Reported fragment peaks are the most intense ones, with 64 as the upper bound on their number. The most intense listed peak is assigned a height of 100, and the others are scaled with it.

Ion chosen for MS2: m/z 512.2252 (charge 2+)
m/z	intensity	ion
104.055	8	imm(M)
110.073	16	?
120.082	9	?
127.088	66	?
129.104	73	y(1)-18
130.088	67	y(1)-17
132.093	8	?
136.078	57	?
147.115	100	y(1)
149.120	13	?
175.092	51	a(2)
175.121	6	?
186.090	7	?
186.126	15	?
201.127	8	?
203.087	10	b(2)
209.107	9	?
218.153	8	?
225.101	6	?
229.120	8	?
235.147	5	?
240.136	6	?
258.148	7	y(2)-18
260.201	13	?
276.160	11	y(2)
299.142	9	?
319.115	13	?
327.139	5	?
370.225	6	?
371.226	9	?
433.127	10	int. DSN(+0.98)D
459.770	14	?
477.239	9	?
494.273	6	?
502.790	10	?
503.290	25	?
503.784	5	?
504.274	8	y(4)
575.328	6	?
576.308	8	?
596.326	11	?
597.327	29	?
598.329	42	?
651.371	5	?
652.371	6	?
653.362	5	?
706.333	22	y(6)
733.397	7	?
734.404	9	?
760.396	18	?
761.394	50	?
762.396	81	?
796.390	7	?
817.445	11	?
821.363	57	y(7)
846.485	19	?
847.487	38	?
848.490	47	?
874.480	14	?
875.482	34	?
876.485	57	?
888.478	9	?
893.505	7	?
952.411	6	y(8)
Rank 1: AMDSN(+0.98)DIEK (probable, 95%)
Elemental formula: C40H66N10O19S; Precursor mass error: +12.9 ppm; Intensity explained: 32%; Backbone bonds with an ion: 6 of 8; From protein: Large ribosomal subunit assembly factor BipA (typA, A0A2R8A0V0); Residues: 44-52; Organism: Carnobacterium divergens; Measured neutral mass: 1022.436 Da; Residues the ladder does not order: S4-N5, D6-I7

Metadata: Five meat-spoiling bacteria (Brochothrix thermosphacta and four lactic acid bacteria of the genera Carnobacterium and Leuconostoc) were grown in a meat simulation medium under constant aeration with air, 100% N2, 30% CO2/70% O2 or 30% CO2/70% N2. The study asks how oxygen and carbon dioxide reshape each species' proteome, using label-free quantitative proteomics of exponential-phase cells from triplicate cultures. Proteins were digested with trypsin. The fragmentation method was HCD, and the measurements were made on Q Exactive HF-X.